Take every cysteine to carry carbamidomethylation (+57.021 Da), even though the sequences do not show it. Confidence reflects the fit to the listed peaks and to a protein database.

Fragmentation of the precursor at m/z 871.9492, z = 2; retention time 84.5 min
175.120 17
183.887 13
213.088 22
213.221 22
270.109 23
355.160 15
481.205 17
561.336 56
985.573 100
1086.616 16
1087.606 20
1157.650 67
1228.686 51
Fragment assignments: 175.120 -> y_1 +R; 561.336 -> y_5; 985.573 -> y_9; 1086.616 -> y_10 +T; 1157.650 -> y_11 +A; 1228.686 -> y_12 +A; 213.088 -> PD internal; 270.109 -> GPD internal; 355.160 -> PDAA internal
Peptide candidates:
  SSGPDAAATPLVDALTTR, probability 90%
Mass error: -0.5 ppm | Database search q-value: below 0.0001 | Stretches of unproven order: S1-A6, P10-D13, A14-T17

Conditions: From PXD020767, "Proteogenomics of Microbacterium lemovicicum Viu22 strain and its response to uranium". The biological source of the sample is Microbacterium sp. LEw-1055. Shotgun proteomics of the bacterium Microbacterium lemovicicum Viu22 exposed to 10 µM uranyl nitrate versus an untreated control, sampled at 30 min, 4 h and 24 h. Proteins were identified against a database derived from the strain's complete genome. Experimental condition: strain: Viu22. For digestion, trypsin was used. Acquisition instrument: Q Exactive HF.